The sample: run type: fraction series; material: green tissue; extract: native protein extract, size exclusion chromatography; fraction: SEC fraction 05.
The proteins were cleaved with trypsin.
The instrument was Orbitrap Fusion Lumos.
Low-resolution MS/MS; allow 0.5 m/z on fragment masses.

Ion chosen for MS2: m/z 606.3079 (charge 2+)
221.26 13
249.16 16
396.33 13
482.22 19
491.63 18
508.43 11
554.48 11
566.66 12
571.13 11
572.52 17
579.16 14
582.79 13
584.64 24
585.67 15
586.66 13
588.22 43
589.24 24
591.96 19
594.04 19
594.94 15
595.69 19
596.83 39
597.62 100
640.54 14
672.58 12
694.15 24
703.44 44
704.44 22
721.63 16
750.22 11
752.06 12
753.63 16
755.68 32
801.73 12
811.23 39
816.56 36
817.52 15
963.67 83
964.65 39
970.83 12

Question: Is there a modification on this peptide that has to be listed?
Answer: None to report.

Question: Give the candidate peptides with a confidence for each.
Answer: TFFIDENAVR, probability 99%

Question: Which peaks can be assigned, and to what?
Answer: 221.26 -> a2, 249.16 -> b2, 396.33 -> b3, 588.22 -> y5, 597.62 -> p-H2O^2, 703.44 -> y6, 704.44 -> y6 M+1, 753.63 -> b6, 816.56 -> y7, 817.52 -> y7 M+1, 963.67 -> y8, 964.65 -> y8 M+1

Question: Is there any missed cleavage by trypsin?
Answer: None.